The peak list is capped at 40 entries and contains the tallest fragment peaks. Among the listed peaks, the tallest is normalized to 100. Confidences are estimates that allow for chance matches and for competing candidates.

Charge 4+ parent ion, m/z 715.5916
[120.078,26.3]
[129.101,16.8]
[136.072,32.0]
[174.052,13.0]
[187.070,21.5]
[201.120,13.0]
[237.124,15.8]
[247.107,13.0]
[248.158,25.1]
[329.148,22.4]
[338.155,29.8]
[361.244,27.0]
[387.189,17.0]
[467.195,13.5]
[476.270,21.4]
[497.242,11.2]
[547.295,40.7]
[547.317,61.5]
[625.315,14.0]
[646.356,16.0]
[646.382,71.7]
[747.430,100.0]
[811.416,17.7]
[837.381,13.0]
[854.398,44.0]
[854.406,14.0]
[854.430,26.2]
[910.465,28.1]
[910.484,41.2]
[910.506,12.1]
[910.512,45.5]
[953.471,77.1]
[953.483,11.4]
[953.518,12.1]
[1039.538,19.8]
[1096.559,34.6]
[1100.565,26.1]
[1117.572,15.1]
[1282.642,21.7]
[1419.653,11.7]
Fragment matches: 747.430 [y7+], 953.471 [b10+], 646.382 [y6+], 547.317 [y5+], 854.398 [b9+], 910.484 [y8+], 1096.559 [y10+], 361.244 [y3+], 120.078 [imm. F], 248.158 [y2+], 329.148 [b4+], 1282.642 [y12+], 476.270 [y4+], 1039.538 [y9+], 387.189 [int. TVAD], 129.101 [y1-H2O+], 467.195 [int. FW(kyn)E], 837.381 [b9-NH3+], 1419.653 [b13+]
Sequence: AAGEKPENGVFW(kyn)ESAGEGEYTVADITK
Confidence: fairly high
Other contenders: none
PTMs: oxidation to kynurenine on W12; Formula: C125H187N31O46; Calculated monoisotopic mass: 2858.3246 Da; Error: +4.4 ppm; Matched intensity: 61%; Cleavages seen: 14 of 26; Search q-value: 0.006; Source protein: Chaperone protein HtpG (htpG, P0A6Z5); Residues: 143-169; Precursor neutral mass: 2858.337 Da; Residues the ladder does not order: A1-E4, K5-G9, F11-E13, S14-A15, G16-E17, T26-K27

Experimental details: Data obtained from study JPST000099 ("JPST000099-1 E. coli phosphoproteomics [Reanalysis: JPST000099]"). Organism(s): Escherichia coli. Sample conditions: extract: phosphopeptide enrichment. Digestion was done with trypsin. The data come from TripleTOF 5600.